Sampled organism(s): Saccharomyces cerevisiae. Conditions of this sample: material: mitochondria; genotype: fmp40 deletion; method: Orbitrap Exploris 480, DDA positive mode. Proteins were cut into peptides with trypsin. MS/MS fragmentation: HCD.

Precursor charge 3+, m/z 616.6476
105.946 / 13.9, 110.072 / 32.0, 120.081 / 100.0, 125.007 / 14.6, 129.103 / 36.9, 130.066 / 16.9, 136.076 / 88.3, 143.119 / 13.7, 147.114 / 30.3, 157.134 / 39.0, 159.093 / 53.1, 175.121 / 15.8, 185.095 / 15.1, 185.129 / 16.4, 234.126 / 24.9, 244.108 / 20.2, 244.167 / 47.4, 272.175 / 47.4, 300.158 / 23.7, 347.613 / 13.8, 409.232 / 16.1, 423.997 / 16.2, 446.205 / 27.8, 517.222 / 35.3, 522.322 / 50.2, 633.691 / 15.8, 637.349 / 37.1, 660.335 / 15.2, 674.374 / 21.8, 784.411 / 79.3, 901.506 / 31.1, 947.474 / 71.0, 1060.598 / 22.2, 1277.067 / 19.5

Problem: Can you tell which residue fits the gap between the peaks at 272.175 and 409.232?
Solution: The match is histidine (H): gap 137.057, residue mass 137.059.

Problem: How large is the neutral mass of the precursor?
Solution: 1846.921 Da, found by subtracting 1.00728 from the m/z and multiplying the difference by 3.

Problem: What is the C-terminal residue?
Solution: R, arginine.

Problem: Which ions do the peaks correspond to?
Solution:
120.081 → immonium F
136.076 → immonium Y
784.411 → y6
947.474 → y7
159.093 → immonium W
522.322 → y4
272.175 → y2
637.349 → y5
110.072 → immonium H
446.205 → b4
244.108 → GW internal
409.232 → y3
175.121 → y1
185.095 → b2

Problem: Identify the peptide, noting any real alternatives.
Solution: {"SPNFVGWIYFDLHPR": "99%"}

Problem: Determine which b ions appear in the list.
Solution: b2 and b4.